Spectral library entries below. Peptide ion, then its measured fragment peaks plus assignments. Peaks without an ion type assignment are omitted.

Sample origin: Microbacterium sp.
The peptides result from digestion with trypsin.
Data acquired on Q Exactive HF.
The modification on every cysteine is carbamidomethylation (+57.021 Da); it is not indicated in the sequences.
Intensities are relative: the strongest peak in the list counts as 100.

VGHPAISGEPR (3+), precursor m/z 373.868
    86.097 (100) <immonium L/I>
    102.055 (7) <immonium E>
    110.071 (12) <immonium H>
    129.102 (8) <a(2)>
    175.119 (11) <y(1)>
    195.087 (20) <GH internal>
    272.172 (63) <y(2)>
    294.158 (12) <b(3)>
    458.237 (20) <y(4)>
    462.247 (21) <b(5)>
    545.270 (40) <y(5)>
Est. probability: 0.99